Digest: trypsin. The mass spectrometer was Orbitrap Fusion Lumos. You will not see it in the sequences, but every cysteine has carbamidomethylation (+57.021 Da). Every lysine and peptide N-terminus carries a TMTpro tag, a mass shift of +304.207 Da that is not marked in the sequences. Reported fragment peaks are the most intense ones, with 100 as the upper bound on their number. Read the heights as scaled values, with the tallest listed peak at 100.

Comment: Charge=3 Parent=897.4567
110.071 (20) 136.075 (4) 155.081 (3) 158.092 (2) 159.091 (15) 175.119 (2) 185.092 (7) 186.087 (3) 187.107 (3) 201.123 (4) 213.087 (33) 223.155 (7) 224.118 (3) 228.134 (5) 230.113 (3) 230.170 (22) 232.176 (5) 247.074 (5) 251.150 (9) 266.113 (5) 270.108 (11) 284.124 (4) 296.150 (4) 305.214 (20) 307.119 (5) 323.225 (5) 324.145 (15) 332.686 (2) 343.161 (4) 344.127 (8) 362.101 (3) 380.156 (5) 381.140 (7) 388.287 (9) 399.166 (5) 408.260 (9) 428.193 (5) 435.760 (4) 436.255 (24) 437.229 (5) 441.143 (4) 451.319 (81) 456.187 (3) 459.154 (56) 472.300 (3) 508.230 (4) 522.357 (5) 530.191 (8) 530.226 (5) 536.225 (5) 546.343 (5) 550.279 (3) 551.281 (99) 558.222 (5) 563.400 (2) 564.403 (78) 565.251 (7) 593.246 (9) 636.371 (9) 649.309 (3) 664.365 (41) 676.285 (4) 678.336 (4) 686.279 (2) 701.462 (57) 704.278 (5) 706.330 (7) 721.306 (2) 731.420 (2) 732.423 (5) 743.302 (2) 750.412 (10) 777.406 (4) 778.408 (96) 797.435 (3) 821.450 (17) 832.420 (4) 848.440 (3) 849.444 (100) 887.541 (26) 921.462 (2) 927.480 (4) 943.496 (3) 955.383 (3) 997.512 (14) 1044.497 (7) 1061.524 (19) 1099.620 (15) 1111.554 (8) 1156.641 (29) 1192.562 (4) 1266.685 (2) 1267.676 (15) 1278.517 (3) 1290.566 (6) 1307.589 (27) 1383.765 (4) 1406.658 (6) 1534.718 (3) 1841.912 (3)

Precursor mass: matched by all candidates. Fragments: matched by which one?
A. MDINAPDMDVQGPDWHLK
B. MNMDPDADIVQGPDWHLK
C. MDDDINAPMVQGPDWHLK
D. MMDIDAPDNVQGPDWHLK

Choose A, MDINAPDMDVQGPDWHLK.

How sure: 99%
Peak assignments:
  110.071 imm. H
  155.081 int(GP)
  158.092 int(NA-CO)
  159.091 imm. W
  185.092 int(PD-CO)
  186.087 int(NA)
  213.087 int(PD)
  223.155 int(HL-CO)
  228.134 int(IN)
  247.074 int(DM)
  251.150 int(HL)
  270.108 int(GPD)
  284.124 int(APD)
  296.150 int(WH-CO)
  305.214 cleaved tag
  324.145 int(WH)
  343.161 int(DIN)
  344.127 int(PDM)
  362.101 int(DMD)
  399.166 int(PDW)
  408.260 a1
  435.760 y4-NH3²⁺
  436.255 b1
  437.229 int(WHL)
  451.319 y1
  456.187 int(GPDW)
  459.154 int(PDMD)
  536.225 int(PDWH)
  551.281 b2
  558.222 int(PDMDV)
  564.403 y2
  636.371 a3
  649.309 int(PDWHL)
  664.365 b3
  686.279 int(PDMDVQ)
  701.462 y3
  750.412 a4
  778.408 b4
  821.450 a5
  832.420 b5-NH3
  849.444 b5
  887.541 y4
  921.462 y13²⁺
  1044.497 b7-NH3
  1061.524 b7
  1099.620 y6
  1156.641 y7
  1192.562 b8
  1266.685 y8-H2O
  1267.676 y8-NH3
  1290.566 b9-NH3
  1307.589 b9
  1383.765 y9
  1406.658 b10
  1534.718 b11
  1841.912 y13